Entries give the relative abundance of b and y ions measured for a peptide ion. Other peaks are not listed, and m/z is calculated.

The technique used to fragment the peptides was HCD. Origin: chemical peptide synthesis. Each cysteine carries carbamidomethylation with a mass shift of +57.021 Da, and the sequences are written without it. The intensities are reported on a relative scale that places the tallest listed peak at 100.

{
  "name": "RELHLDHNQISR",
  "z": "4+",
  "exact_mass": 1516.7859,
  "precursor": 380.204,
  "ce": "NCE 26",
  "mass_to_charge": [175.119, 262.151, 268.651, 286.151, 301.159, 309.172, 325.193, 339.174, 373.860, 375.235, 377.701, 381.860, 382.706, 399.235, 411.555, 435.215, 451.236, 491.757, 503.294, 508.257, 536.294, 572.286, 617.337, 649.378, 764.405],
  "RelativeIntensity": [54, 100, 26, 26, 28, 5, 3, 33, 5, 79, 18, 31, 28, 26, 8, 15, 51, 31, 26, 36, 10, 15, 15, 8, 36],
  "assignment": ["y1", "y2", "b4²⁺", "b2", "b7³⁺", "y5²⁺", "b5²⁺", "b8³⁺", "y9³⁺", "y3", "y6²⁺", "b9³⁺", "b6²⁺", "b3", "y10³⁺", "y7²⁺", "b7²⁺", "y8²⁺", "y4", "b8²⁺", "b4", "b9²⁺", "y5", "b5", "b6"]
}

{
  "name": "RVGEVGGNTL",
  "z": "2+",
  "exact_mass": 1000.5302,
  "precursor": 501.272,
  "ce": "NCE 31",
  "mass_to_charge": [132.102, 233.150, 256.177, 271.158, 299.669, 313.198, 328.180, 435.725, 442.241, 541.309, 598.331, 655.352, 769.395, 870.443],
  "RelativeIntensity": [23, 28, 3, 2, 4, 4, 2, 30, 43, 47, 33, 56, 100, 29],
  "assignment": ["y1", "y2", "b2", "b5²⁺", "b6²⁺", "b3", "b7²⁺", "b9²⁺", "b4", "b5", "b6", "b7", "b8", "b9"]
}

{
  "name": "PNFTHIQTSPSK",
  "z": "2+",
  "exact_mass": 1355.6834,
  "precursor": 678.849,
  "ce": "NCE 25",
  "mass_to_charge": [147.113, 212.103, 234.145, 331.198, 359.171, 418.230, 449.243, 460.219, 499.767, 513.754, 519.277, 562.280, 573.301, 597.278, 605.796, 630.323, 647.336, 710.362, 760.420, 838.421, 897.479, 939.468, 998.527, 1026.500, 1145.595, 1210.585, 1259.638],
  "RelativeIntensity": [18, 83, 7, 100, 44, 32, 6, 25, 4, 5, 32, 6, 39, 39, 9, 87, 59, 48, 47, 23, 71, 15, 64, 41, 52, 8, 10],
  "assignment": ["y1", "b2", "y2", "y3", "b3", "y4", "y8²⁺", "b4", "y9²⁺", "b9²⁺", "y5", "b10²⁺", "y10²⁺", "b5", "b11²⁺", "y11²⁺", "y6", "b6", "y7", "b7", "y8", "b8", "y9", "b9", "y10", "b11", "y11"]
}

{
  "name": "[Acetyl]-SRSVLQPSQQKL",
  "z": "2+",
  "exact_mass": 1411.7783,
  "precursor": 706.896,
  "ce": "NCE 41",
  "mass_to_charge": [260.197, 286.151, 357.201, 373.183, 388.255, 471.274, 472.251, 585.336, 603.346, 700.399, 713.394, 810.447, 828.457, 897.479, 1025.537, 1153.596],
  "RelativeIntensity": [25, 17, 2, 15, 2, 6, 37, 61, 6, 5, 100, 3, 1, 15, 15, 6],
  "assignment": ["y2", "b2", "b6²⁺", "b3", "y3", "y8²⁺", "b4", "b5", "y5", "y6", "b6", "b7", "y7", "b8", "b9", "b10"]
}

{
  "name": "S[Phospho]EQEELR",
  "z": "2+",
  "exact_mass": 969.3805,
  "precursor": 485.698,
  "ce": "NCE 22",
  "mass_to_charge": [175.119, 288.203, 337.677, 417.246, 425.107, 546.288, 674.347, 803.389],
  "RelativeIntensity": [23, 24, 38, 24, 6, 100, 62, 11],
  "assignment": ["y1", "y2", "y5²⁺", "y3", "b3", "y4", "y5", "y6"]
}

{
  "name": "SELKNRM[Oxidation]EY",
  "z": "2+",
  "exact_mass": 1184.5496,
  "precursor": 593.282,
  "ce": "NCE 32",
  "mass_to_charge": [182.081, 217.082, 311.124, 330.166, 364.706, 428.703, 438.224, 458.159, 458.261, 485.245, 502.745, 549.766, 572.304, 614.260, 728.303, 856.398, 875.440, 969.482, 1004.483],
  "RelativeIntensity": [9, 100, 1, 9, 5, 27, 9, 3, 2, 77, 27, 7, 4, 11, 65, 52, 2, 28, 2],
  "assignment": ["y1", "b2", "y2", "b3", "b6²⁺", "y6²⁺", "b7²⁺", "y3", "b4", "y7²⁺", "b8²⁺", "y8²⁺", "b5", "y4", "y5", "y6", "b7", "y7", "b8"]
}

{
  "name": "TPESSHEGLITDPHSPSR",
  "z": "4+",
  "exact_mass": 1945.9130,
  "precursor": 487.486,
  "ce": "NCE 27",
  "mass_to_charge": [199.108, 292.151, 320.140, 340.677, 359.204, 384.662, 413.172, 446.236, 448.715, 469.714, 505.257, 526.256, 583.295, 583.611, 590.309, 615.962, 634.294, 680.347, 938.421],
  "RelativeIntensity": [6, 17, 2, 100, 6, 2, 3, 25, 3, 7, 2, 5, 6, 6, 3, 8, 16, 4, 8],
  "assignment": ["b2", "y5²⁺", "b6²⁺", "y6²⁺", "y3", "b7²⁺", "b8²⁺", "y4", "y8²⁺", "b9²⁺", "y9²⁺", "b10²⁺", "y5", "y16³⁺", "y11²⁺", "y17³⁺", "b12²⁺", "y6", "b9"]
}

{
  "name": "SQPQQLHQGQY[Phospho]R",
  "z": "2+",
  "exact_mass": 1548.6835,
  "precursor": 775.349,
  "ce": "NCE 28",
  "mass_to_charge": [216.098, 569.268, 603.229, 667.804, 682.352, 731.287, 819.411, 868.346, 947.469, 981.430, 1109.489, 1334.600],
  "RelativeIntensity": [6, 1, 6, 100, 2, 2, 2, 10, 2, 5, 1, 12],
  "assignment": ["b2", "b5", "y4", "y10²⁺", "b6", "y5", "b7", "y6", "b8", "y7", "y8", "y10"]
}

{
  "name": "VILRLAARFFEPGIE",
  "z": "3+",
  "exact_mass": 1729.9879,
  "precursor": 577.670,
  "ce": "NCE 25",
  "mass_to_charge": [148.060, 261.145, 415.219, 594.374, 658.896, 707.422, 735.933, 792.475],
  "RelativeIntensity": [48, 4, 8, 2, 27, 2, 87, 100],
  "assignment": ["y1", "y2", "y4", "b10²⁺", "b11²⁺", "b12²⁺", "b13²⁺", "b14²⁺"]
}

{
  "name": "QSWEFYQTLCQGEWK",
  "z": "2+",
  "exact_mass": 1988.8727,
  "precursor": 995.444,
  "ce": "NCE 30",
  "mass_to_charge": [147.113, 216.098, 333.192, 402.177, 462.235, 519.256, 531.220, 647.315, 678.288, 807.345, 841.352, 920.429, 1021.477, 1149.536, 1312.599, 1459.667, 1588.710],
  "RelativeIntensity": [16, 32, 58, 29, 8, 46, 28, 24, 11, 100, 5, 58, 100, 84, 93, 56, 20],
  "assignment": ["y1", "b2", "y2", "b3", "y3", "y4", "b4", "y5", "b5", "y6", "b6", "y7", "y8", "y9", "y10", "y11", "y12"]
}

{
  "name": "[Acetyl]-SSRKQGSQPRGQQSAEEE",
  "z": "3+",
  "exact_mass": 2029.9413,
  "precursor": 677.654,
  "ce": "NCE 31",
  "mass_to_charge": [148.060, 277.103, 406.146, 451.228, 564.215, 565.757, 577.805, 670.345, 734.374, 777.890, 813.409, 877.930, 901.449, 942.451, 1130.507],
  "RelativeIntensity": [23, 11, 4, 2, 2, 1, 3, 7, 18, 16, 52, 100, 1, 34, 2],
  "assignment": ["y1", "y2", "y3", "b8²⁺", "y5", "y10²⁺", "b10²⁺", "b12²⁺", "b13²⁺", "b14²⁺", "b15²⁺", "b16²⁺", "b8", "b17²⁺", "y10"]
}

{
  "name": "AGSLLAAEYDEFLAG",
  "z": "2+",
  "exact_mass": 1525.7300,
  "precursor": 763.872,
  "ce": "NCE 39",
  "mass_to_charge": [129.066, 147.076, 216.098, 260.160, 329.182, 442.266, 513.303, 584.340, 713.383, 876.446, 991.473, 1120.516],
  "RelativeIntensity": [7, 100, 35, 7, 36, 39, 40, 20, 20, 9, 13, 9],
  "assignment": ["b2", "y2", "b3", "y3", "b4", "b5", "b6", "b7", "b8", "b9", "b10", "b11"]
}

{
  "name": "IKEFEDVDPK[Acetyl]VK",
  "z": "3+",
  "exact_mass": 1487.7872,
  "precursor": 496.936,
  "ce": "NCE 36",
  "mass_to_charge": [147.113, 242.186, 246.181, 257.173, 371.229, 381.687, 416.287, 513.340, 518.297, 628.366, 647.340, 727.435, 762.367, 842.462],
  "RelativeIntensity": [5, 11, 7, 18, 7, 3, 17, 100, 2, 16, 3, 2, 23, 3],
  "assignment": ["y1", "b2", "y2", "y4²⁺", "b3", "b6²⁺", "y3", "y4", "b4", "y5", "b5", "y6", "b6", "y7"]
}

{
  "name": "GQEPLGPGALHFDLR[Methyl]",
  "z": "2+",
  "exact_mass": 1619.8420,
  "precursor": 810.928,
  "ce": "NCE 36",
  "mass_to_charge": [186.087, 189.135, 302.219, 315.130, 412.183, 417.246, 443.251, 471.761, 520.288, 548.799, 564.314, 582.288, 605.341, 653.867, 701.373, 814.457, 885.494, 942.516, 1039.568, 1096.590, 1209.674, 1306.727, 1319.638, 1435.769],
  "RelativeIntensity": [44, 18, 100, 10, 2, 4, 2, 1, 17, 32, 12, 2, 6, 15, 26, 20, 8, 10, 48, 47, 13, 32, 2, 2],
  "assignment": ["b2", "y1", "y2", "b3", "b4", "y3", "y7²⁺", "y8²⁺", "y9²⁺", "y10²⁺", "y4", "b6", "y11²⁺", "y12²⁺", "y5", "y6", "y7", "y8", "y9", "y10", "y11", "y12", "b13", "y13"]
}